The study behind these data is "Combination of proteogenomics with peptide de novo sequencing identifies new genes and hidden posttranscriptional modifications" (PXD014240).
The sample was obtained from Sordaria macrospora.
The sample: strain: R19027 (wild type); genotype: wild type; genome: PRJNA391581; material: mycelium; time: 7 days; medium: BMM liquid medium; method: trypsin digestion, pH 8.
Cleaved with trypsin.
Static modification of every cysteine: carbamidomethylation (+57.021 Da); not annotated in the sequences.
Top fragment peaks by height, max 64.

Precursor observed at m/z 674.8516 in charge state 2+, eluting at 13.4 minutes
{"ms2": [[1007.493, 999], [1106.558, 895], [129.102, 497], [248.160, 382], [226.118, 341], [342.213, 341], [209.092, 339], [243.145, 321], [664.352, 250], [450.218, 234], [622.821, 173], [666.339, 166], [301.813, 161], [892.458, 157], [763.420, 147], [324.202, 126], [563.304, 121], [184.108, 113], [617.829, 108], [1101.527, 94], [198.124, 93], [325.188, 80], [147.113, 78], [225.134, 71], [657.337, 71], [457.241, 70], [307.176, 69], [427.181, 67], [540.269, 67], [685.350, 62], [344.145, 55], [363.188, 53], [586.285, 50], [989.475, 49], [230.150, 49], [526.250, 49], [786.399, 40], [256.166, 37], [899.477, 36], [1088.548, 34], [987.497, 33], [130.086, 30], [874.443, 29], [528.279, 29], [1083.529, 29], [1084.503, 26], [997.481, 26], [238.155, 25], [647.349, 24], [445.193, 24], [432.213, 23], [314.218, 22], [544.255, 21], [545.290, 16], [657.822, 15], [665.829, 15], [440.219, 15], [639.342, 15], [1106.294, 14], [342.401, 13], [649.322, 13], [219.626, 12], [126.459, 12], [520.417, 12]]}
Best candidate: NKVDEVTISDTK
Assignment confidence: 0.99
Modified residues: none; Mass error: +0.4 ppm; Explained intensity: 78%; Bonds covered: 11 of 11; Protein: Uncharacterized protein (SMACR_05542, A0A8S9A1P9); Protein positions: 137-148; Measured neutral mass: 1347.689 Da
Peak labels: y1 (147.113) | y2 (248.160) | y3 (363.188) | y4 (450.218) | y5 (563.304) | y6 (664.352) | y7 (763.420) | y8 (892.458) | y9 (1007.493) | y10 (1106.558) | y11++ (617.829) | b2 (243.145) | b3 (342.213) | b4 (457.241) | b5 (586.285) | b6 (685.350) | b7 (786.399) | b8 (899.477) | y1-H2O (129.102) | y1-NH3 (130.086) | y2-H2O (230.150) | y4-H2O (432.213) | y5-H2O (545.290) | y9-H2O (989.475) | y10-H2O (1088.548) | b2-H2O (225.134) | b2-NH3 (226.118) | b3-H2O (324.202) | b3-NH3 (325.188) | b4-NH3 (440.219) | b10-H2O (1083.529) | a3 (314.218) | parent-NH3++ (666.339) | int VDE (344.145) | int DEVT (445.193)